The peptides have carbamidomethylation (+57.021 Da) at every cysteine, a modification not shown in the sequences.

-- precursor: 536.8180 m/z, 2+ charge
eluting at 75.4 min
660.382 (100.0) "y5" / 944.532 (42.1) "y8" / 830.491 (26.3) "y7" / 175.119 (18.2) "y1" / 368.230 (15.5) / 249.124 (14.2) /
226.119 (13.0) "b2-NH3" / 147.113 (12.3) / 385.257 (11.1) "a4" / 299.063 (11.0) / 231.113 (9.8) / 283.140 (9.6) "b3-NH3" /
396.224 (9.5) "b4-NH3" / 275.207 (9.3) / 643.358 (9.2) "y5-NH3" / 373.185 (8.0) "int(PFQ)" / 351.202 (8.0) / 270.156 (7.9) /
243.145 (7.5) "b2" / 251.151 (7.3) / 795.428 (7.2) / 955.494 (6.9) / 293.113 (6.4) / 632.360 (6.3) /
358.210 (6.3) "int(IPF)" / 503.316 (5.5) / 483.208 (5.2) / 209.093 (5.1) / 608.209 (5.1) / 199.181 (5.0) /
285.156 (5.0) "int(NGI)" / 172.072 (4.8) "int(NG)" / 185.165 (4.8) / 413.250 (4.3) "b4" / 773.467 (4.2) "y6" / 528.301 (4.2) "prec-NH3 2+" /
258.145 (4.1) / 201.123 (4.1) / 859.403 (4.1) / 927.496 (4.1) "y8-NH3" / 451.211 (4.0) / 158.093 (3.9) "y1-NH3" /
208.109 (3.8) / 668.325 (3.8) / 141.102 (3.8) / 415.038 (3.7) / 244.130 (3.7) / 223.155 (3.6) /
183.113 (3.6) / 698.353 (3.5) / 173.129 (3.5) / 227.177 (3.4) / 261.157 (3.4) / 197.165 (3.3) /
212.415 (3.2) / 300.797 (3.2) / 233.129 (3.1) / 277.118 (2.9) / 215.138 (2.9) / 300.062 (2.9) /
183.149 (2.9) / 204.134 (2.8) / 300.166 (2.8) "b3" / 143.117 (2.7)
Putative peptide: KNGIPFQLR (secure, 99%)
Modified residues: none | Monoisotopic mass: 1071.6189 Da | Precursor error: +2.4 ppm | Intensity explained: 55%

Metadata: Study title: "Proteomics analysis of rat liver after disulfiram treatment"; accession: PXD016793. Sample from Rattus norvegicus. Sample details: strain: Sprague-Dawley; material: liver; treatment: none (standard diet alone); dose: 0 mg/kg body weight; medium: standard diet; time: 12 weeks. Digestion was done with trypsin. Setup: Q Exactive, HCD.